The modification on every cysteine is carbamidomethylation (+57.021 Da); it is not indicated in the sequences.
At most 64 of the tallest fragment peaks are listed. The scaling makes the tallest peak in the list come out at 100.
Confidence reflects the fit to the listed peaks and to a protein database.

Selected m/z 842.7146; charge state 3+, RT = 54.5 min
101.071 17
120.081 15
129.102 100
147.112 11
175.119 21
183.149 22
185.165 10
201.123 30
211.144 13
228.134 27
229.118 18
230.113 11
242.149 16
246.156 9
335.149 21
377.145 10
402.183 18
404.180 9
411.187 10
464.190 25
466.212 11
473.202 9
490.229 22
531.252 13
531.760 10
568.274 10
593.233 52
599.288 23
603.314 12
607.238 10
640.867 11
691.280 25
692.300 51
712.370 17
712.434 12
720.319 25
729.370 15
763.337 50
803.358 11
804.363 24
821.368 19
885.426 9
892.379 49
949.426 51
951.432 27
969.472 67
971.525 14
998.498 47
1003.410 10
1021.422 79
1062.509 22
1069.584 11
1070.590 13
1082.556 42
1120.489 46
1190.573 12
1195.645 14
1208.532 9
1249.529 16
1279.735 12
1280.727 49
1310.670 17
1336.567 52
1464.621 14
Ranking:
1. KM(ox)ESDLTQLQSEVEEAVQ(deam)ECR [99%]
PTMs: oxidation on M2 and deamidation on Q18
Molecular formula: C101H168N28O43S2
Calculated mass: 2525.1261 Da
Mass error: -1.7 ppm
Share of listed intensity explained: 51%
Bonds covered: 16 of 20
Species: Homo sapiens
Precursor neutral mass: 2525.122 Da
Residues the ladder does not order: K1-D5
Explained peaks:
y1	175.119
y2	335.149
y3	464.190
y4	593.233
y5	692.300
y6	763.337
y7	892.379
y8	1021.422
y9	1120.489
y10	1249.529
y11	1336.567
y12	1464.621
b5	607.238
b6	720.319
b7	821.368
b7²⁺	411.187
b8	949.426
b9	1062.509
b9²⁺	531.760
b10	1190.573
y8-H2O	1003.410
b7-H2O	803.358
b7-H2O²⁺	402.183
b8-CH4SO	885.426
b8-H2O²⁺	466.212
internal DL-CO	201.123
internal DL	229.118
internal TQ	230.113
internal QL	242.149
Imm-Q	101.071

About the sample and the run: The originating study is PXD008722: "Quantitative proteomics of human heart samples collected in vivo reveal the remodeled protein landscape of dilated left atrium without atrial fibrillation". The sample analysed here came from Homo sapiens. The protease used was trypsin. Run on Q Exactive, fragmented with HCD.